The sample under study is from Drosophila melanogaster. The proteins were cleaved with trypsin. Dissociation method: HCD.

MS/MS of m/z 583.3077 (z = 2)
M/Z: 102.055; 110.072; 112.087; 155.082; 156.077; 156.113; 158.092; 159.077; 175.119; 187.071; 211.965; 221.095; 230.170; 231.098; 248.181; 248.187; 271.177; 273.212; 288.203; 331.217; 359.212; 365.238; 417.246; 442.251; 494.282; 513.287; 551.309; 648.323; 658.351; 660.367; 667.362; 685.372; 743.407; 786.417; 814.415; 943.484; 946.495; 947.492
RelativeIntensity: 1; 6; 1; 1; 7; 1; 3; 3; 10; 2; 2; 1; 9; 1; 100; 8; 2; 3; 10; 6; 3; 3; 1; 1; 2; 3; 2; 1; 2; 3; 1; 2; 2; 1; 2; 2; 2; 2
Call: [+229.1629]-EM[+15.9949]AATEIR
Reliability: high
Formula: C45[13C]4H85N12[15N]O17S; Theoretical neutral mass: 1164.6012 Da; Backbone bonds with an ion: 6 of 7; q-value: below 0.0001; Measured neutral mass: 1164.601 Da; Order not fixed by the main ion series: none
Labelled peaks: 175.119 = y1 | 288.203 = y2 | 417.246 = y3 | 660.367 = y6 | 359.212 = b1 | 648.323 = b4 | 158.092 = y1-NH3 | 271.177 = y2-NH3 | 743.407 = y7-CH4SO | 442.251 = b2-CH4SO | 513.287 = b3-CH4SO | 685.372 = b5-CH4SO | 814.415 = b6-CH4SO | 331.217 = a1 | 551.309 = p-CH4SO 2+ | 102.055 = immonium E | 112.087 = immonium R-NH3 | 230.170 = intact tag